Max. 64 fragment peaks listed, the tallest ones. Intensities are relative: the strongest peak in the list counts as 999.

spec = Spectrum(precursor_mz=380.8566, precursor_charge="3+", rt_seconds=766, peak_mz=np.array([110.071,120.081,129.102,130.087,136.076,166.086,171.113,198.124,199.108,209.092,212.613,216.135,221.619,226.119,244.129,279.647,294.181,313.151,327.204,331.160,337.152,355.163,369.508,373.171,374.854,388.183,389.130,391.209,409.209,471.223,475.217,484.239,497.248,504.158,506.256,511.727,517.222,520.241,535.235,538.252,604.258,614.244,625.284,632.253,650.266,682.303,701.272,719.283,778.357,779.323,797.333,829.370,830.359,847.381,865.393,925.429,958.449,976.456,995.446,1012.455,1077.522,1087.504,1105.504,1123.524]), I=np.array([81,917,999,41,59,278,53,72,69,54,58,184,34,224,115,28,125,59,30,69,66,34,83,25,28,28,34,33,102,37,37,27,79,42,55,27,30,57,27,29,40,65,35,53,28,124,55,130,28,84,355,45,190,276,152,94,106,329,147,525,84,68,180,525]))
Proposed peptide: KSKDGSEDKF (0.99)
Explained intensity: 51%
Cleavages seen: 9 of 9
From protein: Phosphatidylinositol 3,4,5-trisphosphate 5-phosphatase 1 (INPP5D, Q92835)
Location: 329-338
Organism: Homo sapiens
Precursor neutral mass: 1139.548 Da
Peak annotations: 120.081 = imm(F); 1012.455 = y9; 797.333 = y7; 166.086 = y1; 847.381 = b8; 830.359 = b8-17; 216.135 = b2; 294.181 = y2; 682.303 = y6; 244.129 = internal KD; 958.449 = b9-17; 409.209 = y3; 925.429 = y8; 779.323 = y7-18; 198.124 = b2-18; 331.160 = internal SKD; 199.108 = b2-17; 313.151 = internal SKD-18; 520.241 = y4-18; 829.370 = b8-18; 625.284 = y5; 221.619 = b4-17^2+; 355.163 = internal EDK-18; 389.130 = internal DGSE; 327.204 = b3-17; 538.252 = y4; 374.854 = prec-18^3+; 388.183 = internal SKDG; 373.171 = internal EDK

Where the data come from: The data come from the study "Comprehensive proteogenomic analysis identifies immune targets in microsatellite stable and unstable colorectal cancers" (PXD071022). The biological source of the sample is Homo sapiens. The samples were not digested with a protease. Measured on Orbitrap Ascend.